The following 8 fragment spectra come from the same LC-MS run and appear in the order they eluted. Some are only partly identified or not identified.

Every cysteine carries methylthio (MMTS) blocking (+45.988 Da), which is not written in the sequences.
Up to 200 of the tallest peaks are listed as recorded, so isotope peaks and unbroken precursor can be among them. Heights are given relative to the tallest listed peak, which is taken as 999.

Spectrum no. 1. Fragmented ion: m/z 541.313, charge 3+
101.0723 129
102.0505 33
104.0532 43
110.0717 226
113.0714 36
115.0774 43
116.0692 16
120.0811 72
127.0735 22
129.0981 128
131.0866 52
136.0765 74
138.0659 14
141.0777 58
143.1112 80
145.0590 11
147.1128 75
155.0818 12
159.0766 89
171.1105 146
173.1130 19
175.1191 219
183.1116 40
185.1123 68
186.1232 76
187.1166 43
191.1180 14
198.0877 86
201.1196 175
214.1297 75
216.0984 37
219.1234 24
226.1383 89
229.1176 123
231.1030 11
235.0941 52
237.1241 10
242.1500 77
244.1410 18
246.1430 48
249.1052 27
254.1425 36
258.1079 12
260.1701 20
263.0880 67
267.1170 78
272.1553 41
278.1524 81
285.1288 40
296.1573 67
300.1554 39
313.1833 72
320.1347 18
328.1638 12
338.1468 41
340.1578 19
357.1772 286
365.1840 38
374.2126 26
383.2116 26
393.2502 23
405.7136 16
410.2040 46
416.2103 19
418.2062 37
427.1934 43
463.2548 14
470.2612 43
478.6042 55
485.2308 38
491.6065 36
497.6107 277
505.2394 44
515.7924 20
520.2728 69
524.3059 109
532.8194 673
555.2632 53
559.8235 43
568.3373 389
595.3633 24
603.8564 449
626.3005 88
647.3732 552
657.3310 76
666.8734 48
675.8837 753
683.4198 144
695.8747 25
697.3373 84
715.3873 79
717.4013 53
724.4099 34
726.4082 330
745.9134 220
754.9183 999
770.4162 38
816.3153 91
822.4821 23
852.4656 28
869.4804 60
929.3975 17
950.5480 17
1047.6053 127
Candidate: none found

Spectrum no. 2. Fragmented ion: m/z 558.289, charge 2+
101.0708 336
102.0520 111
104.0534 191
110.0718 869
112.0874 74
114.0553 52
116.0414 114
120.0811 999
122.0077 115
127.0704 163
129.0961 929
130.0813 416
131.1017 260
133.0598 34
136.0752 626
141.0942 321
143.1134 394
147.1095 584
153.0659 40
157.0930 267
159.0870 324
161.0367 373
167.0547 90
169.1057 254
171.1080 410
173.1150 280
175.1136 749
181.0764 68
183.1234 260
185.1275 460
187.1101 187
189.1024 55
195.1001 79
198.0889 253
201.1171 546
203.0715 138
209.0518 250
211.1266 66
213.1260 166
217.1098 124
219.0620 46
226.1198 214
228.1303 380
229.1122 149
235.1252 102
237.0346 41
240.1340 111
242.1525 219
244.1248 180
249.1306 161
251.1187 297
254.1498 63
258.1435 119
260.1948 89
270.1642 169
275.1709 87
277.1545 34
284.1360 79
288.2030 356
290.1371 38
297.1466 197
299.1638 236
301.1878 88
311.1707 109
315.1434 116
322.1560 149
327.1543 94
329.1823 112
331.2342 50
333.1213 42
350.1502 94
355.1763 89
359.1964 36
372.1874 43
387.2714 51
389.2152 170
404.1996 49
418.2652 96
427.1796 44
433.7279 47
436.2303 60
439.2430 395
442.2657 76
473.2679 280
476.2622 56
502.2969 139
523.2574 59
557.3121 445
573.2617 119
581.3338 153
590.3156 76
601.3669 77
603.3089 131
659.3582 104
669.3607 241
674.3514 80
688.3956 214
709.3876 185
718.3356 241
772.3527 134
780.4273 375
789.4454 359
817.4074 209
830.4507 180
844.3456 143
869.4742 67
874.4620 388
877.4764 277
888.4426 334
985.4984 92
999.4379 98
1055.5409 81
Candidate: GAVAVDEALDR (fair)
Fragment matches:
m/z 603.31: y5
m/z 718.34: y6
m/z 817.41: y7
m/z 888.44: y8
m/z 228.13: b3
m/z 101.07: a2
m/z 112.09: imm(R-NH3)

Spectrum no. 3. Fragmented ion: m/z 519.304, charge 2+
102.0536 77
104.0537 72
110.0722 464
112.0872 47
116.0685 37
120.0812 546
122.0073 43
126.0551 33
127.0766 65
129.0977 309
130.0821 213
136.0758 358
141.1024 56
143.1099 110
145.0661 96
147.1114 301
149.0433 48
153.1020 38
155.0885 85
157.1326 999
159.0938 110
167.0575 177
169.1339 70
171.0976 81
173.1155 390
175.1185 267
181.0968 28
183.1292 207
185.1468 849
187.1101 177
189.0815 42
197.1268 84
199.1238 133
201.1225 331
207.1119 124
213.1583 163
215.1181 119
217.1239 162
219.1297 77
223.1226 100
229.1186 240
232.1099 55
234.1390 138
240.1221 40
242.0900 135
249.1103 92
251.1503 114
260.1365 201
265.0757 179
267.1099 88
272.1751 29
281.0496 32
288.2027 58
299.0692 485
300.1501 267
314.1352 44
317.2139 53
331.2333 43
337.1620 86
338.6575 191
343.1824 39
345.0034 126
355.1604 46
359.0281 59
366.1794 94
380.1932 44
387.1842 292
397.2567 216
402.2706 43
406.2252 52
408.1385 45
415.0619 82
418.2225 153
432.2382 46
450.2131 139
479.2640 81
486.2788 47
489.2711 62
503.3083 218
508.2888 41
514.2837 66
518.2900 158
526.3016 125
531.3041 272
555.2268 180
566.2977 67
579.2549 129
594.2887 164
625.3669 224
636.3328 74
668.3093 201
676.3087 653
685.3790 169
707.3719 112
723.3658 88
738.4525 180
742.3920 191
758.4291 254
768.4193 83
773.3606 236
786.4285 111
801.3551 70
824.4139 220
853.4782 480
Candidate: ALDLVEHLK (good)
PTMs: none
Share of listed intensity explained: 20%
Bonds covered: 6 of 8
Species: Gallus gallus
Order taken from the database: A1-L2, H7-L8
Fragment matches:
m/z 147.11: y1
m/z 397.26: y3
m/z 526.30: y4
m/z 625.37: y5
m/z 738.45: y6
m/z 853.48: y7
m/z 508.29: y4-H2O
m/z 157.13: a2
m/z 366.18: int VEH
m/z 380.19: int EHL
m/z 479.26: int LVEH
m/z 102.05: imm(E)
m/z 110.07: imm(H)

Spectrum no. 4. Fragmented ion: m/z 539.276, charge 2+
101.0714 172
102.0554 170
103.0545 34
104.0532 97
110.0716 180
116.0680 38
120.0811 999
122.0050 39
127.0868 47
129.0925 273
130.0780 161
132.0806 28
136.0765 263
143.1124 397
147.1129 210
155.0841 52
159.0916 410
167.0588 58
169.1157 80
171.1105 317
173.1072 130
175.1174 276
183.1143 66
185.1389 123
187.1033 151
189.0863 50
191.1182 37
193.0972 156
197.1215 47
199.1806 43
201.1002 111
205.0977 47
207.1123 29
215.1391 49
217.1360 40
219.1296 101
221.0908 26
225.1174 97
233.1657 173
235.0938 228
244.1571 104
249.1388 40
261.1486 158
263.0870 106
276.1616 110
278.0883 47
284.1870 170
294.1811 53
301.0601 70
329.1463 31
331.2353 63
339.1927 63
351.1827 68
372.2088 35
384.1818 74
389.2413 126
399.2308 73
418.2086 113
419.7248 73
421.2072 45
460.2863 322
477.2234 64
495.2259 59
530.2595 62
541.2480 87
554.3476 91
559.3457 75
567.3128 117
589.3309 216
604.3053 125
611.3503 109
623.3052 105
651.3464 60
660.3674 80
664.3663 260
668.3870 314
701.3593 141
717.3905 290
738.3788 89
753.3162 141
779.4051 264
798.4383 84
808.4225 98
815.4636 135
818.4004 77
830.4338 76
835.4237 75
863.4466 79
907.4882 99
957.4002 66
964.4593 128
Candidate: LCQQVEALK (fair)
Fragment matches:
m/z 147.11: y1
m/z 331.24: y3
m/z 559.35: y5
m/z 815.46: y7
m/z 964.46: y8
m/z 263.09: b2
m/z 798.44: y7-NH3
m/z 399.23: y7-H2O^2
m/z 235.09: a2
m/z 101.07: imm(Q)
m/z 102.06: imm(E)

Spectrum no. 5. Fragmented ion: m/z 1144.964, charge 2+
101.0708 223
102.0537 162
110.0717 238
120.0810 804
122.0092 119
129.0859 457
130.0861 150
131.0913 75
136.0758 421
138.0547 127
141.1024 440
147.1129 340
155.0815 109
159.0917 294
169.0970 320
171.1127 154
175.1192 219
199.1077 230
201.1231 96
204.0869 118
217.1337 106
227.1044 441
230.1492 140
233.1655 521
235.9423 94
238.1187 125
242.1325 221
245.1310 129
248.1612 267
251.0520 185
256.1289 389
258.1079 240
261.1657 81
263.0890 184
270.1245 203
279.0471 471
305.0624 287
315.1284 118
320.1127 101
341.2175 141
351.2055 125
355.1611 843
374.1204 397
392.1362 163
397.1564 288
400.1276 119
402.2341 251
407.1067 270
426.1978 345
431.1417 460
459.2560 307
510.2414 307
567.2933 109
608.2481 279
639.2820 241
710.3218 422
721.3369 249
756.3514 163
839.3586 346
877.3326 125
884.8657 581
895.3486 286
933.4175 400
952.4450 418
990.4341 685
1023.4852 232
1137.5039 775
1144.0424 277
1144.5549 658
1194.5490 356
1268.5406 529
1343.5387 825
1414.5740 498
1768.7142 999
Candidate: none found

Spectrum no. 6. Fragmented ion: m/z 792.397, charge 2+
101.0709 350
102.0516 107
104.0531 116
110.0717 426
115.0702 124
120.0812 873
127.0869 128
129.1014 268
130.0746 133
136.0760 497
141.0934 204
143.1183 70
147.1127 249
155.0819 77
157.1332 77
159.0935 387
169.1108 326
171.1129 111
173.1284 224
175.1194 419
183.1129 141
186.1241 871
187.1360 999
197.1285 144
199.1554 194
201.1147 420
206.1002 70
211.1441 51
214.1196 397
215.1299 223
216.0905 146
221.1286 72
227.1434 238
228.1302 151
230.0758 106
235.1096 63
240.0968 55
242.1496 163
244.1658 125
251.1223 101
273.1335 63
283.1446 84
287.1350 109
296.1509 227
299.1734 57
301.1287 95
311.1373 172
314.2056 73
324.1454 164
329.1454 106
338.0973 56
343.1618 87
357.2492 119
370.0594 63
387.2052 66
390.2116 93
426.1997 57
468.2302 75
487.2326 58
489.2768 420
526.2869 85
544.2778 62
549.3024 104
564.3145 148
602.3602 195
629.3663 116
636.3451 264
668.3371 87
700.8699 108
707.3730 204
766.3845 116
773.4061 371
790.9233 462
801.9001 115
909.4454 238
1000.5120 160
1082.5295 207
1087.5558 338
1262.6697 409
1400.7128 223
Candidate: not identified

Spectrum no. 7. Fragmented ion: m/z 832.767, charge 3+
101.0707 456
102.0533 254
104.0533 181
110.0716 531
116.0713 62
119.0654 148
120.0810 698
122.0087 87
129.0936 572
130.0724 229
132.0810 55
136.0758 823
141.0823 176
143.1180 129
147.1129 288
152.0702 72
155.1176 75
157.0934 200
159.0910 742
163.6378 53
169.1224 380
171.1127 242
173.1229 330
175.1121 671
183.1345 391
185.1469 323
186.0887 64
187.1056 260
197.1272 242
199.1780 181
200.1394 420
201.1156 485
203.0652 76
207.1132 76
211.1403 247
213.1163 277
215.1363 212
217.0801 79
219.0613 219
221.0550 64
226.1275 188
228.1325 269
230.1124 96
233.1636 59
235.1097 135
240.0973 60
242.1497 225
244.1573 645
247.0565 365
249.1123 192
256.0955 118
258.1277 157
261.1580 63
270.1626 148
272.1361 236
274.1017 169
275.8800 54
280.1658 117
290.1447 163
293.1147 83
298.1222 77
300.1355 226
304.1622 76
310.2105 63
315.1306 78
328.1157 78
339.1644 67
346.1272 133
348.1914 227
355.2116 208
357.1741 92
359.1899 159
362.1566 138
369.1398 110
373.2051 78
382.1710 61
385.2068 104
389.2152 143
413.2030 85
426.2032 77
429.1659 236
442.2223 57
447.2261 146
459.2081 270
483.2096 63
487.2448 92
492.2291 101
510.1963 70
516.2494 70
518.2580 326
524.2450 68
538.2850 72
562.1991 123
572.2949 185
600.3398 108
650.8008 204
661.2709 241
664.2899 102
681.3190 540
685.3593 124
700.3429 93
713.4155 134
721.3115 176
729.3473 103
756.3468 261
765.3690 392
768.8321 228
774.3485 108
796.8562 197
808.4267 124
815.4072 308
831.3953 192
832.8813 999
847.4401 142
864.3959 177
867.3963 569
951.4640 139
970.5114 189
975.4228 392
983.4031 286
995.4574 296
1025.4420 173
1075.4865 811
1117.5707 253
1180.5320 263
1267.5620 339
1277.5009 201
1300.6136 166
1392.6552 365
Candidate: IGEYVQLHGGMDLIEQLLQDPK (fair)
Fragment matches:
m/z 147.11: y1
m/z 359.19: y3
m/z 487.24: y4
m/z 600.34: y5
m/z 713.42: y6
m/z 970.51: y8
m/z 847.44: y15^2
m/z 171.11: b2
m/z 1300.61: b12
m/z 650.80: b12^2
m/z 143.12: a2
m/z 101.07: imm(Q)
m/z 102.05: imm(E)
m/z 104.05: imm(M)
m/z 110.07: imm(H)
m/z 136.08: imm(Y)

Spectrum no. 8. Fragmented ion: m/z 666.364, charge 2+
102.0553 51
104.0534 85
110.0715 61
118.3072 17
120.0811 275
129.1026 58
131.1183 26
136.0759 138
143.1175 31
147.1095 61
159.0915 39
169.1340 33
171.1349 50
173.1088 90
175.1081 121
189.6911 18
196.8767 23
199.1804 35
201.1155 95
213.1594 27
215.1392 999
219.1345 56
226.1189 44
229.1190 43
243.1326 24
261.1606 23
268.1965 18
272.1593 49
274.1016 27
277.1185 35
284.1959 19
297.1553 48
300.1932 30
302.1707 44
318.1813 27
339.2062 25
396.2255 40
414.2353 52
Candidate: unidentified

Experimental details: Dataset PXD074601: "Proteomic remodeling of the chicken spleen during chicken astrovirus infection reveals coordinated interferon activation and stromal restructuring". The origin of the sample is Gallus gallus. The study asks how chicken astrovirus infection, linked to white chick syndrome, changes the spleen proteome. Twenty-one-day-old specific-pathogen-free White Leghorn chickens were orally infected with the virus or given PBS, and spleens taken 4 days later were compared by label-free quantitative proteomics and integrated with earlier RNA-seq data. Spleen homogenized in SDS buffer, FASP digestion with trypsin/LysC after TCEP reduction and MMTS alkylation; nanoAcquity UPLC RP-18 160 min gradient, Q Exactive, data-dependent top-12 MS/MS, label-free quantification. The sample was digested using trypsin. For these measurements the instrument was Q Exactive.